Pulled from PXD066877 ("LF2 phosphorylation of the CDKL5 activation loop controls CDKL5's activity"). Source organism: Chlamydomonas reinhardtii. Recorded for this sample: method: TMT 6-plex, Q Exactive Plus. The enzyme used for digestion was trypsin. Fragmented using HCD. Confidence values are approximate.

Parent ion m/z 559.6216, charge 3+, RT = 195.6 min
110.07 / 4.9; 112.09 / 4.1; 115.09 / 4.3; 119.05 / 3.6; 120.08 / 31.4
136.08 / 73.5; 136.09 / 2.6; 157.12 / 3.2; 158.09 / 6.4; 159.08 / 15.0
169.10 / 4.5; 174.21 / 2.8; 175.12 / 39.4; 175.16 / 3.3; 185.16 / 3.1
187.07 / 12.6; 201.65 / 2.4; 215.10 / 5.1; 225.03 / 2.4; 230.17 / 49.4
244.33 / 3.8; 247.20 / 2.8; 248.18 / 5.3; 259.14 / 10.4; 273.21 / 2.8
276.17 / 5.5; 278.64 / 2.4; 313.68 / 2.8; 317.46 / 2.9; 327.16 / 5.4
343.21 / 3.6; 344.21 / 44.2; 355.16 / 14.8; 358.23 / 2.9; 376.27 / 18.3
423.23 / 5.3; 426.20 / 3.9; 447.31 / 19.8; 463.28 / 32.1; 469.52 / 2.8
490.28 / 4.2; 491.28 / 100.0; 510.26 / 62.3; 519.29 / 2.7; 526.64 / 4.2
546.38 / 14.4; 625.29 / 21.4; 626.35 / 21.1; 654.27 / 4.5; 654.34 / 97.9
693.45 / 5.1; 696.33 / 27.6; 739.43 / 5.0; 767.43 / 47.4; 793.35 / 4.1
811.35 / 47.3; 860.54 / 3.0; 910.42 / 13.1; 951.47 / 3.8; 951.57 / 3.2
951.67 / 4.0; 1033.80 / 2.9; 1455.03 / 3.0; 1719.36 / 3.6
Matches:
#1 [TMT6plex]-NFYLVDADSFTR: 99%
Modifications: a TMT 6/10/11-plex tag on the N-terminus
Error: +1.2 ppm
Bond coverage: 11 of 11
Protein: RIB72 protein (CHLRE_02g091700v5, Q8LKK4)
Protein positions: 178-189
Observed mass: 1675.843 Da
Order not shown by the fragments: none
What each peak is: b2 (491.28) | b3 (654.34) | Y immonium (136.08) | y4 (510.26) | whole tag (230.17) | b4 (767.43) | y7 (811.35) | b1 (344.21) | y1 (175.12) | a2 (463.28) | F immonium (120.08) | y6 (696.33) | y5 (625.29) | a3 (626.35) | int. DA-CO (159.08) | y8 (910.42) | int. DA (187.07) | y2-NH3 (259.14) | y1-NH3 (158.09) | y2 (276.17) | y3 (423.23) | int. VD (215.10) | a4 (739.43) | R-NH3 immonium (112.09) | y7-H2O (793.35)